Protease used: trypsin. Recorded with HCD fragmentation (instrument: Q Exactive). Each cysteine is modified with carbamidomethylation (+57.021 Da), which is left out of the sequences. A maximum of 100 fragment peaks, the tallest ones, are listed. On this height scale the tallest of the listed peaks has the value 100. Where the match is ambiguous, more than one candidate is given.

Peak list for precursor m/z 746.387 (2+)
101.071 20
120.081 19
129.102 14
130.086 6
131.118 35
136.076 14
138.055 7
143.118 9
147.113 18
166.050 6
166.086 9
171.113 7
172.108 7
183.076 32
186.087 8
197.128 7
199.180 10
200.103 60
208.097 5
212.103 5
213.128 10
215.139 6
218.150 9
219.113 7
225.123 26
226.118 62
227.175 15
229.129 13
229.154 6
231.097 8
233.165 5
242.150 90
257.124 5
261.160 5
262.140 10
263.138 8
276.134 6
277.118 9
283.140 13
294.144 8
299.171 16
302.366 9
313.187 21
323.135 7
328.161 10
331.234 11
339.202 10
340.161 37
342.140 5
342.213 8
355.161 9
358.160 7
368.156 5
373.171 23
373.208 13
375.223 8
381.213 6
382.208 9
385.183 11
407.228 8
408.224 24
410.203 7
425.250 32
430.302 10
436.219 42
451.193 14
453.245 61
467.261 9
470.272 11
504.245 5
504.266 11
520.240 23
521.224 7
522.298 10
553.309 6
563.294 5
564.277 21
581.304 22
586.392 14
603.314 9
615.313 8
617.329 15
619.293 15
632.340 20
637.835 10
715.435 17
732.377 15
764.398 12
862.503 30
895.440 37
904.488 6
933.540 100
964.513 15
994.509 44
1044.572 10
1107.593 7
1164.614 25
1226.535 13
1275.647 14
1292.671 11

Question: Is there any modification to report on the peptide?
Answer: Negative.

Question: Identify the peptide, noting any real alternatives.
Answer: AQQGIVYIDEIDK [confident, 99%]

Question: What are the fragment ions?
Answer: 101.071 is imm(Q); 129.102 is y1-H2O; 130.086 is y1-NH3; 136.076 is imm(Y); 147.113 is y1; 172.108 is a2; 183.076 is b2-NH3; 200.103 is b2; 262.140 is y2; 299.171 is QGI internal; 328.161 is b3; 358.160 is IDE internal; 368.156 is b4-NH3; 375.223 is y3; 385.183 is b4; 504.266 is y4; 521.224 is YIDE internal; 619.293 is y5; 637.835 is y11-H2O^2; 732.377 is y6; 895.440 is y7; 994.509 is y8; 1107.593 is y9; 1164.614 is y10; 1275.647 is y11-NH3; 1292.671 is y11